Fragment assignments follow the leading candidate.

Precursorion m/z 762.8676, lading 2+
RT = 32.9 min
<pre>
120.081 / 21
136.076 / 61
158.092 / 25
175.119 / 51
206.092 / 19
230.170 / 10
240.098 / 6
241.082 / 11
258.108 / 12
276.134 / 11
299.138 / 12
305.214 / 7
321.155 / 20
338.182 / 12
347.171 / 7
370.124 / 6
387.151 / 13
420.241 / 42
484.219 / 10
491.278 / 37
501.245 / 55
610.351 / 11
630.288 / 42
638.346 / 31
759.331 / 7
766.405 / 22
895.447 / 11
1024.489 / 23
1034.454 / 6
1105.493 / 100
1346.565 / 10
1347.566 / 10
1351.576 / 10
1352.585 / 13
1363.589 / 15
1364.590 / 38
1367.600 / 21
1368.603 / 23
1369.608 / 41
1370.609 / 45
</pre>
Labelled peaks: 120.081 imm(F), 136.076 imm(Y), 158.092 y1-NH3, 175.119 y1, 240.098 int QE-H2O, 258.108 int QE, 276.134 int FQ, 305.214 whole tag, 321.155 y2-NH3, 338.182 y2, 347.171 int AFQ, 387.151 int QEE, 420.241 b1, 484.219 y3-NH3, 491.278 b2, 501.245 y3, 610.351 a3, 630.288 y4, 638.346 b3, 759.331 y5, 766.405 b4, 895.447 b5, 1024.489 b6, 1034.454 y7, 1105.493 y8
Matches: {"[TMTpro]-DAFQEEYYR": "99%"}
Elemental formula: C63[13C]7H98N14[15N]2O22
Share of listed intensity explained: 70%
Bonds covered: 8 of 8
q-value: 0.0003
Organism: Rattus norvegicus
Stretches of unproven order: none

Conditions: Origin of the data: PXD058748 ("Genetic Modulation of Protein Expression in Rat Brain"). Organism(s): Rattus norvegicus. Proteins were digested with trypsin. Acquisition: HCD on Orbitrap Fusion.